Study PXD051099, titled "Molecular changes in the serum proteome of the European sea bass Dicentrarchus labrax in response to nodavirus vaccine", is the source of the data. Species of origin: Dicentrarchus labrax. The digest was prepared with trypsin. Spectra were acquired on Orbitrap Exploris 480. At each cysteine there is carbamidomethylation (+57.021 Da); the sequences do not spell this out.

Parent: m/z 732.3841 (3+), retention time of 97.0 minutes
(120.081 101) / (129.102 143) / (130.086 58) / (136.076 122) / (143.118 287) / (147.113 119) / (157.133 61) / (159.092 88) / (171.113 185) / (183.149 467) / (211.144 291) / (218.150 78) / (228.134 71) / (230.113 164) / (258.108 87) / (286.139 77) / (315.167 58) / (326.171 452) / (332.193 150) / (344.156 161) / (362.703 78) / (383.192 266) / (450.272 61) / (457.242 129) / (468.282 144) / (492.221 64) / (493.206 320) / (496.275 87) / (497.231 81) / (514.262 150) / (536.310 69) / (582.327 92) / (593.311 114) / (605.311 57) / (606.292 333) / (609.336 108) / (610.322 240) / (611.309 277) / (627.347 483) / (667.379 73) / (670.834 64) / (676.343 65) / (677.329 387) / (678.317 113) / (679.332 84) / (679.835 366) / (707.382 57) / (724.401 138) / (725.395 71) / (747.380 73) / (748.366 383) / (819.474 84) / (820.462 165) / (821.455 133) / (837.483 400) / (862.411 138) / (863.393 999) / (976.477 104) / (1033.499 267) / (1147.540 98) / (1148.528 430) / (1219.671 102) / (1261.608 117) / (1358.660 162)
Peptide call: AVTQNLPLPLDGIDAALCN(+0.98)AK
Certainty: likely
Observed mass: 2194.130 Da
Matched peaks:
129.10 y1-H2O
130.09 y1-NH3
143.12 a2
147.11 y1
171.11 b2
183.15 internal-LP-CO
211.14 internal-LP
218.15 y2
228.13 internal-NL
230.11 internal-TQ
258.11 internal-DAA
286.14 internal-LDG
315.17 y3-H2O
326.17 internal-PLD
344.16 internal-TQN
383.19 b4-NH3
457.24 internal-TQNL
493.21 y4
496.28 internal-PLDGI
497.23 b5-NH3
514.26 b5
536.31 internal-PLPLD
606.29 y5
609.34 b6-H2O
610.32 b6-NH3
627.35 b6
670.83 y13-H2O^2+
677.33 y6
679.84 y13^2+
724.40 b7
748.37 y7
819.47 b8-H2O
820.46 b8-NH3
837.48 b8
863.39 y8
976.48 y9
1033.50 y10
1148.53 y11
1219.67 b12
1261.61 y12
1358.66 y13